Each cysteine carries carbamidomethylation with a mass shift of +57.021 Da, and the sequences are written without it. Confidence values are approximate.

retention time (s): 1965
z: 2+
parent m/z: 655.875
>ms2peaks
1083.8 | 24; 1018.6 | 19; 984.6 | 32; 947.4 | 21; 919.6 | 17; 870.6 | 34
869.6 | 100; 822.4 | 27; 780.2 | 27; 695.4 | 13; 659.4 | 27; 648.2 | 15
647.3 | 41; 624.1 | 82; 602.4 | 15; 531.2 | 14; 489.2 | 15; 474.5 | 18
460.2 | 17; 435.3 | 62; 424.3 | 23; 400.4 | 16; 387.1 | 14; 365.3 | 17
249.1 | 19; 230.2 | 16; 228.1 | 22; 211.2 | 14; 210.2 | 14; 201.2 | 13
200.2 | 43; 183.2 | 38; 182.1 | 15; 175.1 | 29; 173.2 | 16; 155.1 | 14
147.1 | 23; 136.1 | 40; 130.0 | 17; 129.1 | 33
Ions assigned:
175.1 y1 +R
531.2 y4 +EQV
659.4 y5 +K
387.1 y6(2+) +L
869.6 y7 +P
435.3 y7(2+)
984.6 y8 +D
1083.8 y9 +V
228.1 b2 +QV
210.2 b2-H2O
211.2 b2-NH3
424.3 b4-H2O
200.2 a2
870.6 y7 iso1
Proposed peptide: QVVDPLKEQVR
Estimated probability: 0.99
Modified residues: none; Molecular formula: C57H99N17O18; Share of listed intensity explained: 43%; Cleavages seen: 7 of 10; Protein match: Acyl-CoA dehydrogenase (MSMEG_4826, A0R1P4); Organism: Mycolicibacterium smegmatis; Residues whose order the peaks leave open: Q1-V2, E8-V10

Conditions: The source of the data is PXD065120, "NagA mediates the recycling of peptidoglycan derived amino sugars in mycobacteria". The biological source of the sample is Mycolicibacterium smegmatis. Whole-cell proteomics of Mycobacterium smegmatis wild type and a nagA deletion mutant grown in 7H9 medium to mid-exponential phase. The study asks how loss of the GlcNAc-6-P deacetylase NagA changes cell wall related protein abundance. Sample conditions: material: whole cells; medium: Middlebrook 7H9; time: mid-exponential phase (OD600 0.8); genotype: wild type. Proteins were cut into peptides with trypsin. The experiment used Orbitrap Fusion as its mass spectrometer. Fragment tolerance: 0.5 m/z.